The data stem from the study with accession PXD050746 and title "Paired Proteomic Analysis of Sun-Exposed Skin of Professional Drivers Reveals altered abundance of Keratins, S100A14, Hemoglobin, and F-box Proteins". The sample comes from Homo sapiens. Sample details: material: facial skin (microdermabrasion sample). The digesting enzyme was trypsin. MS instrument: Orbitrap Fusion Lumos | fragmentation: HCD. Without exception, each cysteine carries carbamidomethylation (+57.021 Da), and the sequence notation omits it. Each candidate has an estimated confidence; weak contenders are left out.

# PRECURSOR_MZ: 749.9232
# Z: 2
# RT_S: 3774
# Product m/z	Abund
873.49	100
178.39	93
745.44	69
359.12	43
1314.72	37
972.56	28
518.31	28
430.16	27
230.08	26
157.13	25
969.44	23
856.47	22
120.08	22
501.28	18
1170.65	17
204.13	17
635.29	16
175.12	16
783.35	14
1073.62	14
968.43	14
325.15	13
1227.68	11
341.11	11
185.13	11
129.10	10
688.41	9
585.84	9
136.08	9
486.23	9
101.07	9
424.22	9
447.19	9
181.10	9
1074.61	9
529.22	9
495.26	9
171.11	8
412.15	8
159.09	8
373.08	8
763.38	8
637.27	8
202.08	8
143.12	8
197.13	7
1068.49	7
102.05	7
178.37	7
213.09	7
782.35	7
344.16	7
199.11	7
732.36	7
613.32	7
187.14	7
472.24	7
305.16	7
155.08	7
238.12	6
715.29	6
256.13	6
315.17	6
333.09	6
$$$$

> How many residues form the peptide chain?
15 residues.

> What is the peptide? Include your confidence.
AISGPTVQGGLPVFR
Certainty: 0.99

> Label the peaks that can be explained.
ion	m/z
imm Q	101.07
imm F	120.08
int(GL-CO)	143.12
int(GP)	155.08
a2	157.13
int(GL)	171.11
y1	175.12
int(PT-H2O)	181.10
b2	185.13
int(PV)	197.13
int(PT)	199.11
int(GPT-H2O)	238.12
int(GPT)	256.13
y2-NH3	305.16
y4-NH3	501.28
y4	518.31
y11 2+	585.84
y6	688.41
y7	745.44
y8-NH3	856.47
y8	873.49
y9	972.56
y10	1073.62
y11	1170.65
y12	1227.68
y13	1314.72